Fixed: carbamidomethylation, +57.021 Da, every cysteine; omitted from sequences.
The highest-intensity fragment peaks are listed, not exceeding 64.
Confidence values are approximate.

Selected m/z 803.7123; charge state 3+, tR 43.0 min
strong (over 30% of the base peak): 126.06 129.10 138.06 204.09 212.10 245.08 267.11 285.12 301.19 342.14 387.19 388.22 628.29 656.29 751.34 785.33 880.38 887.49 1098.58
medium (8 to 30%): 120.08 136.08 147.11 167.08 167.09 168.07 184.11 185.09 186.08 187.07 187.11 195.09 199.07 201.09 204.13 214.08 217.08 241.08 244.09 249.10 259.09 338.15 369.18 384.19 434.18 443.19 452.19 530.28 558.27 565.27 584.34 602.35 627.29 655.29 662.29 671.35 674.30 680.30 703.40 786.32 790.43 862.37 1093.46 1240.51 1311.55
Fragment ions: [(129.10, "y1-H2O"), (147.11, "y1"), (167.08, "internal-PS-H2O"), (184.11, "internal-PN-CO"), (185.09, "internal-PS"), (187.07, "internal-DA"), (187.11, "y2-NH3"), (199.07, "internal-Q(deam)S-H2O"), (201.09, "internal-AQ(deam)"), (204.13, "y2"), (212.10, "internal-PN"), (217.08, "internal-Q(deam)S"), (249.10, "b2-H2O"), (267.11, "b2"), (301.19, "y3"), (338.15, "b3"), (387.19, "internal-PSTT"), (388.22, "y4"), (434.18, "b4-H2O"), (452.19, "b4"), (565.27, "b5"), (584.34, "y6-H2O"), (602.35, "y6"), (662.29, "b6-H2O"), (680.30, "b6"), (703.40, "y7"), (751.34, "b7"), (790.43, "y8"), (862.37, "b8-H2O"), (880.38, "b8"), (887.49, "y9"), (1093.46, "b11-H2O"), (1098.58, "y11"), (1240.51, "b12"), (1311.55, "b13")]
Top candidate: EHANIDAQ(deam)SGSQ(deam)APNPSTTISPGK - 0.99
Formula: C99H157N29O41 | Mass error: +2.4 ppm | Explained intensity: 53% | Bond coverage: 17 of 23 | Source protein: NAD-dependent protein deacetylase sirtuin-2 (Sirt2, Q8VDQ8) | Location: 348-371 | Species: Mus musculus | Precursor neutral mass: 2408.115 Da | Order not fixed by the main ion series: E1-H2, S9-Q12, P14-N15, T19-I20

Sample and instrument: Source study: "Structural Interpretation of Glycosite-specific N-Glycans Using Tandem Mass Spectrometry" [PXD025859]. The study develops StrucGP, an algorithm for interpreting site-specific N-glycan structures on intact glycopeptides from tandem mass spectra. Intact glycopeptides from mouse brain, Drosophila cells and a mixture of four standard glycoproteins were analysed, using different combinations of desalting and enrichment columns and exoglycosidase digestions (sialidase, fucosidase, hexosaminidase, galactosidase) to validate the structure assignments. Cleavage enzyme: trypsin. These are HCD spectra acquired on Orbitrap Fusion Lumos.